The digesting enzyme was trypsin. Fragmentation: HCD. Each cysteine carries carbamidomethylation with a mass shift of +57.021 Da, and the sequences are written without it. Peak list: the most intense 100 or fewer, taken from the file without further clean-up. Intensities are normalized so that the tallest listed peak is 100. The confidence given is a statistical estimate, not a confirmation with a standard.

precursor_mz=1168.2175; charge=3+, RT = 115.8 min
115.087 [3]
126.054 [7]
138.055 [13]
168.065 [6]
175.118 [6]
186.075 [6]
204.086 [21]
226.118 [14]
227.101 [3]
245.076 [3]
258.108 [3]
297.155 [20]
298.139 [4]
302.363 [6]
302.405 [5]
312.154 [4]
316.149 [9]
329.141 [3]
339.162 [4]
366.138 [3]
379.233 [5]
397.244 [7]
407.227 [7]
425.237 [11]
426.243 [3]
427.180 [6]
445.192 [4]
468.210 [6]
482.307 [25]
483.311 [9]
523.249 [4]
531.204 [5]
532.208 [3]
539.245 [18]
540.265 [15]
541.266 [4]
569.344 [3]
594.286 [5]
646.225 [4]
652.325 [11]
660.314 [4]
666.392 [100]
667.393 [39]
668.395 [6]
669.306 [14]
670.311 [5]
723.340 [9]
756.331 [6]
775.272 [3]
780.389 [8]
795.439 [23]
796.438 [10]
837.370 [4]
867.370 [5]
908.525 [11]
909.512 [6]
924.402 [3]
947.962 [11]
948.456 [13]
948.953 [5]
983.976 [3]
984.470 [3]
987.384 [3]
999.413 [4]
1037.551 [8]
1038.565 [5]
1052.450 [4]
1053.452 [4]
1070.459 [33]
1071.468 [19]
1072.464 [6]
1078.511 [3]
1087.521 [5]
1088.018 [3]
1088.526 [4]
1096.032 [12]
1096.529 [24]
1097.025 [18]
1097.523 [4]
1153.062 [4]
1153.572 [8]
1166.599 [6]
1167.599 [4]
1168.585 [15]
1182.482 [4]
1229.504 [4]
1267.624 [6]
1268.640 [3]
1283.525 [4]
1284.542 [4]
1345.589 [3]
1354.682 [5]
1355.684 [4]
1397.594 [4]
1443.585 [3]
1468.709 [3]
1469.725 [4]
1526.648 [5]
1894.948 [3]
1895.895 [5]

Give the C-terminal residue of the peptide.
R (arginine).

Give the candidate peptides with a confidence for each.
(pyro)-QISIDESENAELPQAPEAENSTEELEPSPPLR (firm)

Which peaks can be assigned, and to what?
175.118 y1, 226.118 int(PQ), 227.101 int(PE), 245.076 int(DE), 297.155 int(PQA), 298.139 int(APE), 312.154 b3, 316.149 int(SID), 397.244 a4, 407.227 b4-H2O, 425.237 b4, 426.243 b4 isotope, 427.180 int(PEAE), 445.192 int(SIDE), 482.307 y4, 483.311 y4 isotope, 523.249 b5-NH3, 540.265 b5, 541.266 b5 isotope, 569.344 y5, 594.286 int(PQAPEA), 666.392 y6, 667.393 y6 isotope, 668.395 y6 2nd isotope, 669.306 b6, 670.311 b6 isotope, 756.331 b7, 795.439 y7, 796.438 y7 isotope, 867.370 b8-H2O, 908.525 y8, 947.962 y17²⁺, 948.456 y17²⁺ isotope, 948.953 y17²⁺ 2nd isotope, 999.413 b9, 1037.551 y9, 1038.565 y9 isotope, 1052.450 b10-H2O, 1053.452 b10-H2O isotope, 1070.459 b10, 1071.468 b10 isotope, 1072.464 b10 2nd isotope, 1087.521 y20-NH3²⁺, 1088.018 y20-NH3²⁺ isotope, 1088.526 y20-NH3²⁺ 2nd isotope, 1096.032 y20²⁺, 1096.529 y20²⁺ isotope, 1097.025 y20²⁺ 2nd isotope, 1097.523 y20²⁺ 3rd isotope, 1166.599 y10, 1167.599 y10 isotope, 1182.482 b11-NH3, 1267.624 y11, 1268.640 y11 isotope, 1354.682 y12, 1355.684 y12 isotope, 1468.709 y13, 1469.725 y13 isotope

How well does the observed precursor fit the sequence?
By calculation the m/z is 1168.2163, which means an error of +1.0 ppm.